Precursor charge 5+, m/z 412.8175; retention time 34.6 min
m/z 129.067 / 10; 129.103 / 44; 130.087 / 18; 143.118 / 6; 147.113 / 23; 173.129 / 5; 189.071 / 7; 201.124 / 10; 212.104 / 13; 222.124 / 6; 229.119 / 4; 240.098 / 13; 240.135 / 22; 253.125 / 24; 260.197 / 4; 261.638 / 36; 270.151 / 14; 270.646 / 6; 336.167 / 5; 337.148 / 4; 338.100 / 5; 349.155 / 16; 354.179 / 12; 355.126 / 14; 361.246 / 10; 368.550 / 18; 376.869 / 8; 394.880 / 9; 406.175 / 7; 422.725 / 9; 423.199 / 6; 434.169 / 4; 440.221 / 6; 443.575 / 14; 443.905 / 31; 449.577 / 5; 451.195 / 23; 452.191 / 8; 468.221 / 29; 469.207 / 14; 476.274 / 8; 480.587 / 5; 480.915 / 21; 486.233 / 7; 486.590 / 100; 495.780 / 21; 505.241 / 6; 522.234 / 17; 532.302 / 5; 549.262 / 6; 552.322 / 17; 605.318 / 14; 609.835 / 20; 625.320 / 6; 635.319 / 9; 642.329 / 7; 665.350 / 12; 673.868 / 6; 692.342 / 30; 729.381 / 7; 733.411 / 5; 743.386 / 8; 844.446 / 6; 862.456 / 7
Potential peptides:
#1 EKNNVEQDLKEKEDTIK (99%)
Mods: none
Molecular formula: C86H146N24O34
Calculated monoisotopic mass: 2059.0433 Da
Error: +3.8 ppm
Matched intensity: 39%
Cleavages seen: 12 of 16
Protein match: Epidermal growth factor receptor substrate 15 (EPS15, P42566)
Protein positions: 348-364
Protein's organism: Homo sapiens
Precursor neutral mass: 2059.051 Da
Fragment annotation: 147.113 [y1], 260.197 [y2], 361.246 [y3], 476.274 [y4], 605.318 [y5], 733.411 [y6], 862.456 [y7], 495.780 [y8²⁺], 552.322 [y9²⁺], 368.550 [y9³⁺], 609.835 [y10²⁺], 673.868 [y11²⁺], 449.577 [y11³⁺], 486.233 [b4], 129.103 [y1-H2O], 130.087 [y1-NH3], 844.446 [y7-H2O], 422.725 [y7-H2O²⁺], 665.350 [y11-NH3²⁺], 729.381 [y12-H2O²⁺], 240.135 [b2-H2O], 354.179 [b3-H2O], 468.221 [b4-H2O], 469.207 [b4-NH3]

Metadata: Sample: Homo sapiens. Enzyme used for proteolysis: trypsin. Ion dissociation was performed by HCD.